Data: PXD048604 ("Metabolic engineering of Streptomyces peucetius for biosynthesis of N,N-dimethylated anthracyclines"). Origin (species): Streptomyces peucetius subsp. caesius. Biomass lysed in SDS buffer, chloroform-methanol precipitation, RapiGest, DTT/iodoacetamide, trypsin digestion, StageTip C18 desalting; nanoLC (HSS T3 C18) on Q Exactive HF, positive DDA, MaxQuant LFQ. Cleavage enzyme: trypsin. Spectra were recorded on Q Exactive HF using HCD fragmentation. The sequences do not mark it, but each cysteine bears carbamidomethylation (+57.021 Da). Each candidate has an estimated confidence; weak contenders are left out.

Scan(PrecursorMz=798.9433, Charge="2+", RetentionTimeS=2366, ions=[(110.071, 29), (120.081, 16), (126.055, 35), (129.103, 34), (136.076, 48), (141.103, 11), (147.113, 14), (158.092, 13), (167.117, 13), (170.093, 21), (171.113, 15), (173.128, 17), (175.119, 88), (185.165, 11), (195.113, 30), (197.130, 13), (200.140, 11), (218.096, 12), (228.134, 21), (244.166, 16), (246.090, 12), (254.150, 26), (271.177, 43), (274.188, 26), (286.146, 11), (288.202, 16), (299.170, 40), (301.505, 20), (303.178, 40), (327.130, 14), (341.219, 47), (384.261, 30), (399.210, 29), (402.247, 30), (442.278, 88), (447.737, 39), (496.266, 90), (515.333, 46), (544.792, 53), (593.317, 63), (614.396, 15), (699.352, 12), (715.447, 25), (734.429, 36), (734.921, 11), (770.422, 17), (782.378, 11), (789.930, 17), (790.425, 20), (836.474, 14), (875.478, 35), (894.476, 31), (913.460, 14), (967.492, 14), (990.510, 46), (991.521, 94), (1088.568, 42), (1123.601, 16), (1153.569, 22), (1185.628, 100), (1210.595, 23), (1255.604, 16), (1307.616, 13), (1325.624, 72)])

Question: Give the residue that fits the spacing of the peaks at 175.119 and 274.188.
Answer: gap=99.069; residue=valine (V); residue mass=99.068

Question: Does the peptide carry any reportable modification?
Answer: No, none to report.

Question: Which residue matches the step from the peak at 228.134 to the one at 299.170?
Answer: Subtraction gives 71.036, which matches the residue mass of alanine (A) (71.037).

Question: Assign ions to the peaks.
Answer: 1185.63 = y11+, 991.52 = y9+, 496.27 = y9++, 175.12 = y1+, 593.32 = y11++, 544.79 = y10++, 271.18 = a4+, 1088.57 = y10+, 299.17 = b4+, 447.74 = y8++, 894.48 = y8+, 274.19 = y2+, 228.13 = b3+, 790.43 = p-NH3++, 789.93 = p-H2O++, 171.11 = b2+, 158.09 = y1-NH3+, 200.14 = a3+

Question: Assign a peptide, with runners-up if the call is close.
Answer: {"LGGALPPPPPPAEEVR": "99%"}